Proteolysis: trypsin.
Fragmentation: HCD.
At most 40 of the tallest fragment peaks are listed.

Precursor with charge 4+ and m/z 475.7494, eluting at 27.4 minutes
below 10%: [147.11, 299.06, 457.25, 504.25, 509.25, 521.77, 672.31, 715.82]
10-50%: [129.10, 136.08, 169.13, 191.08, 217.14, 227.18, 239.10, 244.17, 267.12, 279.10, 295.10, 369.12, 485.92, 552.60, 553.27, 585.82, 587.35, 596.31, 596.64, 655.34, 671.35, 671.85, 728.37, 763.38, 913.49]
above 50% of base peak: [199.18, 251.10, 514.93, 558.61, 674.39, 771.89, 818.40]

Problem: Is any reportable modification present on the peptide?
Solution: None.

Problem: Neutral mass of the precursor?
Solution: The m/z less the proton mass (1.00728), all multiplied by 4, is 1898.968 Da.

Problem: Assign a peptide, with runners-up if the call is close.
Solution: LLMSNGNKEGASGRPGSPK (99%)

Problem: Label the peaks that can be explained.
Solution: y1-H2O+ at 129.10; y1+ at 147.11; a2+ at 199.18; b2+ at 227.18; y2+ at 244.17; y10++ at 457.25; y15+++ at 485.92; y16+++ at 514.93; y11++ at 521.77; y17+++ at 558.61; y12++ at 585.82; y18+++ at 596.31; y14++ at 671.35; y14++ M+1 at 671.85; y15++ at 728.37; y16-NH3++ at 763.38; y16++ at 771.89; y10+ at 913.49